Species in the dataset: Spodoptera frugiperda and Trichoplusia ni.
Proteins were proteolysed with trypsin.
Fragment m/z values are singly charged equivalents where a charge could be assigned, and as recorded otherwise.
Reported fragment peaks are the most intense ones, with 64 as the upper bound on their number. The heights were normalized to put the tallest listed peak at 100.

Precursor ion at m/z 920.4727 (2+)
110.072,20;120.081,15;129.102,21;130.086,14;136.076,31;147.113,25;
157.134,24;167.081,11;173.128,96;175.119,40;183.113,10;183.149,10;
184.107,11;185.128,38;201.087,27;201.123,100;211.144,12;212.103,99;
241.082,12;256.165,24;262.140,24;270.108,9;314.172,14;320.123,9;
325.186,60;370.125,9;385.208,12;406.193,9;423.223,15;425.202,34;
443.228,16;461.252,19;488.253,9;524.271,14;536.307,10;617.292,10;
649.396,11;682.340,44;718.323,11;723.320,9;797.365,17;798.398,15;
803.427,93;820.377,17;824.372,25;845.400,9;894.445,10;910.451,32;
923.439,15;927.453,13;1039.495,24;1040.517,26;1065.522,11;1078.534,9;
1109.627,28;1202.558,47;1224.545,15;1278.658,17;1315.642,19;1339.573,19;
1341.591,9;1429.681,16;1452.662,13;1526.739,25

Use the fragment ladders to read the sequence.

Charge 2+ and m/z 920.4727 put the neutral mass of the precursor at 1838.931 Da.

In the y series, reading runs from the C-terminus and begins at water plus a proton (19.018):
y1 147.113: +128.095 = K
y2 262.140: +115.027 = D
y3 425.202: +163.062 = Y
y4 524.271: +99.069 = V
y6 682.340: +158.069 = possibly A + S, or G + T (order not shown)
y7 797.365: +115.025 = D
y8 910.451: +113.086 = L/I
y9 1039.495: +129.044 = E
y10 1202.558: +163.063 = Y
y11 1315.642: +113.084 = L/I
y12 1429.681: +114.039 = N
y13 1526.739: +97.058 = P
Subtracting the last y ion from MH+: 313.20 = a gap of unknown composition

Sequence with mass gaps: [313.20]PNLYELD[158.069]VYDK. I and L are not distinguished.

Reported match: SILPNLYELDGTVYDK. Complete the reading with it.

The gap of 313.20 is SIL, calculated 313.200.
The gap of 158.069 is GT, calculated 158.069.
Total: 1838.930 Da calculated, 1838.931 Da from the precursor.

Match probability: 0.99
Matched peaks: 129.10 y1-H2O, 130.09 y1-NH3, 136.08 Y immonium, 147.11 y1, 173.13 a2, 183.11 b2-H2O, 201.12 b2, 262.14 y2, 325.19 internal LPN, 425.20 y3, 488.25 internal PNLY, 524.27 y4, 617.29 internal PNLYE, 682.34 y6, 797.37 y7, 910.45 y8, 1039.50 y9, 1202.56 y10, 1315.64 y11, 1429.68 y12, 1526.74 y13